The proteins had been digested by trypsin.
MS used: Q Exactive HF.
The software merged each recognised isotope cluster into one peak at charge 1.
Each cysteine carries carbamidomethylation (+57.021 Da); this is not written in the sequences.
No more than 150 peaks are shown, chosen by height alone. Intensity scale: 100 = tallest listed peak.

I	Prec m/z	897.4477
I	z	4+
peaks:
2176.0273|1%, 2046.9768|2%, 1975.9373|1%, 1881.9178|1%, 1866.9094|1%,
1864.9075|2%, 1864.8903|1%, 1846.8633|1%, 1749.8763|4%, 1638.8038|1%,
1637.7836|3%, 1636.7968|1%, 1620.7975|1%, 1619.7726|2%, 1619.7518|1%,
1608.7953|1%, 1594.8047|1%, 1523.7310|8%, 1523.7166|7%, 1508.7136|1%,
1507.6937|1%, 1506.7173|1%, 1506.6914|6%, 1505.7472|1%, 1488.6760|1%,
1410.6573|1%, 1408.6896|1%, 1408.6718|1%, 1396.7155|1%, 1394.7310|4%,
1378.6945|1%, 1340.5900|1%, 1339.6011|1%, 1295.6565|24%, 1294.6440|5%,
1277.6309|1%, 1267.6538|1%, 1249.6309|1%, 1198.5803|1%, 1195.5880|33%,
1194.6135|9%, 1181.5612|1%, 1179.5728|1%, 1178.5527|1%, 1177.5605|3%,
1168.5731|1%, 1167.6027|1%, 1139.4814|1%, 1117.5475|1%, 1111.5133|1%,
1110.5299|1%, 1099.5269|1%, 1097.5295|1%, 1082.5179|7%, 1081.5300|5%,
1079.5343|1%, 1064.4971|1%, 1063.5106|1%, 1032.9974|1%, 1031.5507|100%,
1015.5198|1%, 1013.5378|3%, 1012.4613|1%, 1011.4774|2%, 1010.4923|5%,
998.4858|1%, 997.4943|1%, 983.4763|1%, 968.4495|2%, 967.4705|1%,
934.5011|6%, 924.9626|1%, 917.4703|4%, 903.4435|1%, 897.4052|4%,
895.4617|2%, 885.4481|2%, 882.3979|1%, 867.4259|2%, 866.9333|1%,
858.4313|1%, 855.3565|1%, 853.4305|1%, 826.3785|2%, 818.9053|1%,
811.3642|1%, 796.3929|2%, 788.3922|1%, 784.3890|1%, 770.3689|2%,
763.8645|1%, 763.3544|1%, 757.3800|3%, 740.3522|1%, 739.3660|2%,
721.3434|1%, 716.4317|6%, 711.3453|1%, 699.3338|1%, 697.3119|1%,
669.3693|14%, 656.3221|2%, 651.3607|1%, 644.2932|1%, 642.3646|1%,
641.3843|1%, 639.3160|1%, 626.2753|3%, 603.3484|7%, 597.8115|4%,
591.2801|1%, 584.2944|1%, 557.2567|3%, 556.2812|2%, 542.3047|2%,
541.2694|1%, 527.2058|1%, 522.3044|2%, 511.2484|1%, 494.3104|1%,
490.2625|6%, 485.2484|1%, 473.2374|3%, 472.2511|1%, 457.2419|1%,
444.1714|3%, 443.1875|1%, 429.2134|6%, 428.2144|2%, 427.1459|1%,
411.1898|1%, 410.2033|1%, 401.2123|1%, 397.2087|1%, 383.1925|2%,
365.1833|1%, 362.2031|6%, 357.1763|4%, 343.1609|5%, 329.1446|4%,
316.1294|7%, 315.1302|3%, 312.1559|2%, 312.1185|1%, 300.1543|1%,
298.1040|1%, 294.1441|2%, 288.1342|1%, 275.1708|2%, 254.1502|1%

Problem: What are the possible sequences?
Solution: LASLHFPEDANVNDILDQAEVTYPW[Dioxidation]LLQSGAK
Reliability: high
Competing matches: n/a

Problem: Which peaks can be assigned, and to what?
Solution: b(3)-H2O = 254.15; y(3) = 275.17; int PW[Dioxidation]-CO = 288.13; int AEV = 300.15; int DQA = 315.13; int PW[Dioxidation] = 316.13; int VND = 329.14; int NDI = 343.16; int LDQ = 357.18; y(4) = 362.20; int LDQA = 428.21; int PW[Dioxidation]L = 429.21; int NVND = 443.19; int DQAE = 444.17; y(5)-H2O = 472.25; y(5)-NH3 = 473.24; int SLHF = 485.25; y(5) = 490.26; a(5) = 494.31; b(5) = 522.30; int PEDAN = 527.21; b(10)²⁺ = 541.27; y(10)²⁺ = 597.81; y(6) = 603.35; int PEDANV = 626.28; b(12)-NH3²⁺ = 639.32; b(6)-H2O = 651.36; b(6) = 669.37; y(7) = 716.43; b(15)²⁺ = 818.91; y(15)-NH3²⁺ = 853.43; b(16)-NH3²⁺ = 866.93; b(8) = 895.46; y(8)-NH3 = 917.47; y(8) = 934.50; y(17)-NH3²⁺ = 967.47; b(9) = 1010.49; y(9)-H2O = 1013.54; y(9) = 1031.55; b(10)-H2O = 1063.51; b(10) = 1081.53; b(11)-H2O = 1177.56; y(10) = 1194.61; b(11) = 1195.59; b(12)-NH3 = 1277.63; b(12) = 1294.64; y(11) = 1295.66; y(12) = 1394.73; b(13) = 1408.67; y(13)-H2O = 1505.75; b(14)-NH3 = 1506.69; b(14)-NH3 13C = 1507.69; b(14) = 1523.72; y(14) = 1594.80; a(15) = 1608.80; b(15)-NH3 = 1619.77; b(15) = 1636.80; b(16) = 1749.88; b(17) = 1864.91; b(18)-NH3 = 1975.94; b(19)-NH3 = 2046.98; b(20)-NH3 = 2176.03